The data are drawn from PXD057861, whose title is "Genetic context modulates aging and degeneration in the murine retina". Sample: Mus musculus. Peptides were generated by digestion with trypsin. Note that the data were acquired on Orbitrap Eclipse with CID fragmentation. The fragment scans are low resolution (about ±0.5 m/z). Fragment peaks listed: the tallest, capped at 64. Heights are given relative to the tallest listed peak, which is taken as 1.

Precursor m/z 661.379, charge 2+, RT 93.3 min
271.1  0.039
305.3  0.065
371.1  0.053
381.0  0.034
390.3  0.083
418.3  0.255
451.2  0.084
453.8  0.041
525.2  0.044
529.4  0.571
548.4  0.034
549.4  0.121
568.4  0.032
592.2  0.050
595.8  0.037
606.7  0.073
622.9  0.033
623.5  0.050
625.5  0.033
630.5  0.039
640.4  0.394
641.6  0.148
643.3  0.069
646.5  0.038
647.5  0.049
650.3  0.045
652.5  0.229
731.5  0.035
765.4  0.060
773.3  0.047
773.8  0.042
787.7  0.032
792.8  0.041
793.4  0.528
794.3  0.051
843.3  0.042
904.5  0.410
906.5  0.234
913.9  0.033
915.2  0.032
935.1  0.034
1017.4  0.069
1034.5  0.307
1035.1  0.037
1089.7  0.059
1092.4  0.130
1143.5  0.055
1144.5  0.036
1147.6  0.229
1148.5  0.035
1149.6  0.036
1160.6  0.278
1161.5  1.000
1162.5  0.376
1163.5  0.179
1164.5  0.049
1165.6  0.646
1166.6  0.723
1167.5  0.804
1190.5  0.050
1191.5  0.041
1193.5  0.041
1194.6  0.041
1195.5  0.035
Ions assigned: 271.1: y2-NH3, 390.3: a1, 418.3: b1, 529.4: y4, 549.4: b2, 652.5: p-H2O++, 765.4: a4, 793.4: b4, 794.3: b4 M+1, 904.5: y7, 906.5: b5, 1034.5: b6, 1147.6: b7, 1148.5: b7 M+1
Candidate sequences:
1) (tmtpro)-LMDELQLR - confident
Explained intensity: 33% | Bonds covered: 6 of 7 | Precursor neutral mass: 1320.743 Da